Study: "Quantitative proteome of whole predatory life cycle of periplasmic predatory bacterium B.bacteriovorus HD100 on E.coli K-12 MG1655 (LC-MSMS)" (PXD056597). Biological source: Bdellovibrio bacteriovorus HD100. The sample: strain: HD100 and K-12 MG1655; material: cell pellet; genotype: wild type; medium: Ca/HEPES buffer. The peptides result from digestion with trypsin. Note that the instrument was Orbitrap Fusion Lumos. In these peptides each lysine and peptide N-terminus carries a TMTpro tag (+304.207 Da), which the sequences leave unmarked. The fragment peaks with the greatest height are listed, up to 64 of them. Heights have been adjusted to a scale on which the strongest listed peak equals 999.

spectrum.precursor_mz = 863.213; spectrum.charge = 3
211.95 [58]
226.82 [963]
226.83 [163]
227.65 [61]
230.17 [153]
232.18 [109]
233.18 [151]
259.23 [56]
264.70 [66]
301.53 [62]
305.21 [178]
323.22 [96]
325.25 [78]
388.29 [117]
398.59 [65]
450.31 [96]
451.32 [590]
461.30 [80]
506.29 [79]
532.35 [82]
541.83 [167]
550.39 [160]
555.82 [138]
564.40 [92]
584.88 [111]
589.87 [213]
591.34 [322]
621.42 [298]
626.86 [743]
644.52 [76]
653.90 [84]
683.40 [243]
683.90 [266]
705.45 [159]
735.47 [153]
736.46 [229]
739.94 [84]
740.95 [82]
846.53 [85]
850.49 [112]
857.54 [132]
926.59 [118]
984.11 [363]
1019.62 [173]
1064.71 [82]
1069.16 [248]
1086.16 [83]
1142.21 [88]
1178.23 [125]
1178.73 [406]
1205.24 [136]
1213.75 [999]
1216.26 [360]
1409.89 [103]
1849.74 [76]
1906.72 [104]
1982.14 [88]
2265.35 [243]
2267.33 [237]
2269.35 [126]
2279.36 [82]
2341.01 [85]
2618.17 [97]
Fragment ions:
y1 451.32
b5 1178.73
b9++ 984.11
y3 621.42
b11++ 1069.16
y4 736.46
b5++ 589.87
tag ion 305.21
b10++ 1019.62
y2 550.39
y7++ 705.45
parent-NH3+++ 857.54
b8++ 926.59
y5++ 584.88
y7 1409.89
b6++ 653.90
ID: LNKVDQLKDAVK - high, 99%
PTMs: only the fixed ones
Chemical formula: C92[13C]28H207N21[15N]8O31
Theoretical neutral mass: 2586.6215 Da
Explained intensity: 31%
Bonds covered: 7 of 11
Taxon: Bdellovibrio bacteriovorus
Measured neutral mass: 2586.617 Da
Order not fixed by the main ion series: L1-D5